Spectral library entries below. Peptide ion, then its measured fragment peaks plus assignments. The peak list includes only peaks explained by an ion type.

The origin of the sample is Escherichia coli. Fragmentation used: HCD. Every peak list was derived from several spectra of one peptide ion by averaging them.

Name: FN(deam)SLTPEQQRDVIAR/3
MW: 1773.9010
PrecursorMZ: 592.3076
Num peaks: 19
173.1298 5 int(SL-CO)
175.1203 20 y1
201.1248 5 int(SL)
263.1044 16 b2
332.1260 7 b3-H2O
350.1370 7 b3
458.3122 13 y4
493.2843 9 y8 2+
597.8196 10 y10-NH3 2+
606.3321 100 y10 2+
648.3450 5 y11-NH3 2+
656.8563 59 y11 2+
713.3998 49 y12 2+
747.9087 6 y13-H2O 2+
756.9151 64 y13 2+
805.4242 8 y14-H2O 2+
805.9199 12 y14-NH3 2+
814.4295 80 y14 2+
1194.6311 5 y10-NH3
Estimated confidence: very high, 99%

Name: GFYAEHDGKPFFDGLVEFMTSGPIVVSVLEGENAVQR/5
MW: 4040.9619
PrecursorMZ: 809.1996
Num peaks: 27
303.1791 20 y2
310.2142 14 int(PIV)
367.2364 7 int(GPIV)
402.2484 19 y3
473.2847 19 y4
587.3300 31 y5
716.3712 19 y6
773.3936 100 y7
784.8492 8 b14 2+
820.3285 9 b7
841.3893 32 b15 2+
884.4279 10 y8-H2O
885.4186 9 y8-NH3
890.9244 25 b16 2+
891.4226 30 b16 2+ M+1
902.4364 75 y8
955.4471 62 b17 2+
1005.4477 12 b9
1015.5185 58 y9
1028.9805 38 b18 2+
1094.5065 13 b19 2+
1114.5874 14 y10
1201.6227 40 y11
1208.0511 12 b22-H2O 2+
1217.0571 10 b22 2+
1300.6917 28 y12
1399.7607 11 y13
Estimated confidence: very high, 99%

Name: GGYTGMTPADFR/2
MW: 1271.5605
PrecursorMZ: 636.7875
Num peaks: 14
104.0532 8 Imm-M
120.0809 13 Imm-F
136.0757 100 Imm-Y
159.0765 9 int(TG)
175.1190 22 y1
265.1183 8 int(YT)
278.1135 12 b3
322.1871 51 y2
379.1613 7 b4
605.3046 35 y5
706.3511 23 y6
837.3915 11 y7
894.4133 32 y8
995.4608 14 y9
Estimated confidence: very high, 99%

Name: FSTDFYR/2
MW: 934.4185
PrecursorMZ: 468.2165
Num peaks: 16
120.0811 100 Imm-F
136.0759 9 Imm-Y
158.0930 4 y1-NH3
175.1191 19 y1
207.1131 17 a2
217.0979 2 b2-H2O
235.1069 6 b2
304.1154 2 int(STD)
321.1565 7 y2-NH3
338.1824 5 y2
364.1515 2 int(TDF)
485.2509 29 y3
600.2786 11 y4
701.3256 19 y5
770.3497 2 y6-H2O
788.3569 24 y6
Estimated confidence: very high, 99%

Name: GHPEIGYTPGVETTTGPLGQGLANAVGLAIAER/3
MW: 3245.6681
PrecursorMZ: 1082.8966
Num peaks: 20
136.0750 10 Imm-Y
175.1176 29 y1
195.0868 28 b2
227.1011 13 int(PE)
375.1964 36 y3
383.1920 18 int(PGVE)
488.2808 22 y4
559.3168 32 y5
729.4196 84 y7
754.3500 19 b7
828.4889 47 y8
837.3841 20 b8-H2O
855.3911 57 b8
899.5245 28 y9
1013.5653 50 y10
1084.5997 100 y11
1108.5358 23 b11
1197.6830 20 y12
1254.7043 73 y13
1439.7784 38 y15
Estimated confidence: very high, 99%